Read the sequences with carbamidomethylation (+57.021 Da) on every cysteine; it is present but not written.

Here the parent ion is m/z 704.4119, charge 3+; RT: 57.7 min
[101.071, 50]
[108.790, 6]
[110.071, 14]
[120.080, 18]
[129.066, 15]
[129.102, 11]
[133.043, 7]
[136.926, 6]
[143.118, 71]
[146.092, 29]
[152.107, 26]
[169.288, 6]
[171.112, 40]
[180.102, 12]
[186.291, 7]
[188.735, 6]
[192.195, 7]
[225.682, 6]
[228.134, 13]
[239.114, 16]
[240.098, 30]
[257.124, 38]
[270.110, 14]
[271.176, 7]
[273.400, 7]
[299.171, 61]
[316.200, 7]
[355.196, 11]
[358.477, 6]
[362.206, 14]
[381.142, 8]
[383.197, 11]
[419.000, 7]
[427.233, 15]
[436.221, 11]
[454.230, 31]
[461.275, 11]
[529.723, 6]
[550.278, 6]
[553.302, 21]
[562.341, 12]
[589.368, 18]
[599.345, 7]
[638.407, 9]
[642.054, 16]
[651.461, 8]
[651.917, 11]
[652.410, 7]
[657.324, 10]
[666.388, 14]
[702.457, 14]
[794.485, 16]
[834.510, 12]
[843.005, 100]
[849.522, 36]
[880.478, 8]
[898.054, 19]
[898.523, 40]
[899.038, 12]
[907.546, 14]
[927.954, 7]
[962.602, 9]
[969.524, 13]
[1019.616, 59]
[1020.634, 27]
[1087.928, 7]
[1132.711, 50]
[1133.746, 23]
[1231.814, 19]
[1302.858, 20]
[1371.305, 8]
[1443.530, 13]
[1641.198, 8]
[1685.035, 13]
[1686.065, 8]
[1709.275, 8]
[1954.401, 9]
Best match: AVQQPDGLAVLGIFLKVGSAK
Confidence: almost certain
PTMs: none
Molecular formula: C97H163N25O27
Monoisotopic mass: 2110.2150 Da
Error: -0.5 ppm
Backbone bonds with an ion: 13 of 20
Taxon: Homo sapiens
Neutral mass: 2110.214 Da
Residues whose order the peaks leave open: A1-V2, D6-L8, A9-V10, G18-K21
Peak identities:
101.071  imm. Q
120.080  imm. F
129.102  y1-18
143.118  a2
171.112  b2
228.134  internal-VQ
257.124  internal-QQ
270.110  internal-PDG
271.176  a3
299.171  b3
362.206  y4
383.197  internal-PDGL
427.233  b4
454.230  internal-PDGLA
461.275  y5
553.302  internal-PDGLAV
589.368  y6
651.917  y13^2+
702.457  y7
794.485  y16^2+
843.005  y17^2+
849.522  y8
898.523  y18-17^2+
962.602  y9
1019.616  y10
1132.711  y11

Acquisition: The sample material stems from Homo sapiens. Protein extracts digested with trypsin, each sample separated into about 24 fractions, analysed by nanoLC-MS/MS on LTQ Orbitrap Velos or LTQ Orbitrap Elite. Proteolysis: trypsin. The method of fragmentation was HCD.